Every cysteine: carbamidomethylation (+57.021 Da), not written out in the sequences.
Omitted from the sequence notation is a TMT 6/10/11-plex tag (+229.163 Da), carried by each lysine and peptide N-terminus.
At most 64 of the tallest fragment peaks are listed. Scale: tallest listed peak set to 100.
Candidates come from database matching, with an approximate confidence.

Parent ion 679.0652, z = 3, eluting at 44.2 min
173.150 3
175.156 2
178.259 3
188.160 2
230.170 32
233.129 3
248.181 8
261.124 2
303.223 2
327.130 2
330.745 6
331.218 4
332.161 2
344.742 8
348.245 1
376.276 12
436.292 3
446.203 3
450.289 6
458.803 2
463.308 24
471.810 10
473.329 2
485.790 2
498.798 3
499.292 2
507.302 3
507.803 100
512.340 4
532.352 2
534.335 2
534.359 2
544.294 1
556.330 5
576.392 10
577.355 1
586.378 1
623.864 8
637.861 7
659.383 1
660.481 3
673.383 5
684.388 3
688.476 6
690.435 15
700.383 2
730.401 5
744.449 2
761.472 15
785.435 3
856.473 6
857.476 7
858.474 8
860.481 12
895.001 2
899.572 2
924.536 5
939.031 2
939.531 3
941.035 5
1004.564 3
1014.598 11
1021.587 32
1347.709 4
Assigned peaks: 376.28 y1 +K, 463.31 y2 +S, 576.39 y3 +L, 690.44 y4 +N, 761.47 y5 +A, 924.54 y6 +Y, 1021.59 y7 +P, 1347.71 y10 +PND, 331.22 b1 +T, 688.48 b2 +K, 344.74 b2 2+, 899.57 b4 +PN, 450.29 b4 2+, 1014.60 b5 +D, 507.80 b5 2+, 556.33 b6 2+ +P, 637.86 b7 2+ +Y, 673.38 b8 2+ +A, 730.40 b9 2+ +N, 744.45 y5-NH3, 1004.56 y7-NH3, 498.80 b5-H2O 2+, 499.29 b5-NH3 2+, 303.22 a1, 660.48 a2, 233.13 PY-CO internal, 261.12 PY internal, 327.13 PND internal, 332.16 PYA internal, 446.20 PYAN internal, 684.39 KPND internal, 230.17 tag ion
Suggested sequence: TKPNDPYANLSK
Assignment confidence: 99%
Other possibilities: nothing close
Modified residues: only the fixed ones
Chemical formula: C83[13C]12H154N19[15N]3O26
Matched intensity: 74%
Bonds covered: 10 of 11
Precursor neutral mass: 2034.174 Da

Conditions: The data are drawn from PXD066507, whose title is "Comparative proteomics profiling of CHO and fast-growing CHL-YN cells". Sample organism: Cricetulus griseus. Experimental condition: tmt channels: CHO-K1-IgG cells, CHL-YN-IgG cells, lung tissue (triplicates); fraction: 12. Proteins were digested with trypsin. Fragment spectra were generated by HCD and measured on Orbitrap Fusion Lumos.